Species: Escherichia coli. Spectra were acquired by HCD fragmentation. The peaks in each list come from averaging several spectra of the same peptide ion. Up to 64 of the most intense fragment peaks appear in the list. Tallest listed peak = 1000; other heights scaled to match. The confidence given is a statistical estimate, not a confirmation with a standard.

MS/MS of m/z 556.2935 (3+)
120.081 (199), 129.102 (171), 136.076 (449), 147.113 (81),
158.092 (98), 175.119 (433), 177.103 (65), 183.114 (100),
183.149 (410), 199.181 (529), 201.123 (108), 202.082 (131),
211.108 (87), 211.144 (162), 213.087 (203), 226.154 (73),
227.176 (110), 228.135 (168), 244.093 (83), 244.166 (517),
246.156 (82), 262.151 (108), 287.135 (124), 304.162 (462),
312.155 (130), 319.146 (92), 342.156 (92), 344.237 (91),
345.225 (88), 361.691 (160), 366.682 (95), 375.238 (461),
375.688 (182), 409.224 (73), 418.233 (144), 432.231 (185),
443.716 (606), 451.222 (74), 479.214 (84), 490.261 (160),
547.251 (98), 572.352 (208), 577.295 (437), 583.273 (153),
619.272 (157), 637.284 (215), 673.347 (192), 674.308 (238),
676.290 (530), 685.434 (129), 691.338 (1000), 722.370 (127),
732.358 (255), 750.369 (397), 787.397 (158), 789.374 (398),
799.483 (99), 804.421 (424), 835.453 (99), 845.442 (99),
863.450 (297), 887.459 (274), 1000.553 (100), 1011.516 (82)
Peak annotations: 175.119 is y1; 262.151 is y2; 375.238 is y3; 490.261 is y4; 577.295 is y5; 691.338 is y6; 804.421 is y7; 342.156 is b3; 479.214 is b4; 637.284 is b6; 319.146 is b6 2+; 750.369 is b7; 375.688 is b7 2+; 863.450 is b8; 432.231 is b8 2+; 158.092 is y1-NH3; 674.308 is y6-NH3; 787.397 is y7-NH3; 619.272 is b6-H2O; 732.358 is b7-H2O; 366.682 is b7-H2O 2+; 845.442 is b8-H2O; 177.103 is a2; 451.222 is a4; 722.370 is a7; 835.453 is a8; 183.114 is LS-H2O internal; 199.181 is LL-CO internal; 201.123 is LS internal; 202.082 is NS internal; 227.176 is LL internal; 228.135 is LN internal; 409.224 is HGTL internal; 120.081 is immonium F
Ranking:
1) GFHHGTLLLNSDLSR, 99%
Modifications: none; Share of listed intensity explained: 54%; Bonds covered: 11 of 14; Order not shown by the fragments: G1-H3, G5-T6